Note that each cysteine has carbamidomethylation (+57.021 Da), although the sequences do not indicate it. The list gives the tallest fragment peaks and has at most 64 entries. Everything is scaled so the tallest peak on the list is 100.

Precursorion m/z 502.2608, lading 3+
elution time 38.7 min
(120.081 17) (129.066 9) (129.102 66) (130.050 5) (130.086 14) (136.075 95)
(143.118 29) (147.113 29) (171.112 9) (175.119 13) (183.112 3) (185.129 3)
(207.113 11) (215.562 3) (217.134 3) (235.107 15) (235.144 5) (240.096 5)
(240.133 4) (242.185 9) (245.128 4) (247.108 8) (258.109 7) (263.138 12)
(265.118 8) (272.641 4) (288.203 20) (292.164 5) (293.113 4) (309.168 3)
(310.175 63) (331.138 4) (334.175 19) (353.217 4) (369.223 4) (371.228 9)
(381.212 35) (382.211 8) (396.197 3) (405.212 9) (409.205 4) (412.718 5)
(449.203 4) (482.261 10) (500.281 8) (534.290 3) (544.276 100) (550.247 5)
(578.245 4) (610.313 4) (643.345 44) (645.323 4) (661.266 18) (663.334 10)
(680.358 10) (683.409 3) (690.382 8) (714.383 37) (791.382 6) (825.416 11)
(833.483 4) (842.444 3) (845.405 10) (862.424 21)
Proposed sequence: LKEYEQAVYAYK
Posterior probability: 99%
Close rivals: n/a
Mods: none | Mass error: -0.2 ppm | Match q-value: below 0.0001 | Observed mass: 1503.761 Da | Residues whose order the peaks leave open: L1-K2
Peak identities: y1 = 147.113, y2 = 310.175, y3 = 381.212, y4 = 544.276, y4++ = 272.641, y5 = 643.345, y6 = 714.383, y7 = 842.444, b2 = 242.185, b3 = 371.228, b4 = 534.290, b5 = 663.334, b6++ = 396.197, b7 = 862.424, y1-H2O = 129.102, y1-NH3 = 130.086, y2-H2O = 292.164, y7-NH3 = 825.416, b3-H2O = 353.217, b5-H2O = 645.323, b7-NH3 = 845.405, int AV-CO = 143.118, int AV = 171.112, int YA-CO = 207.113, int YA = 235.107, int VY-CO = 235.144, int EQ-H2O = 240.096, int EQ = 258.109, int VY = 263.138, int EY-CO = 265.118, int EY = 293.113, int AVY = 334.175, int AVYA = 405.212, int KEYE = 550.247, imm(Y) = 136.075

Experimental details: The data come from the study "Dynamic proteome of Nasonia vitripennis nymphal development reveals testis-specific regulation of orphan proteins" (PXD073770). The origin of the sample is Nasonia vitripennis. Proteolysis was carried out with trypsin. Instrument of acquisition: Q Exactive HF.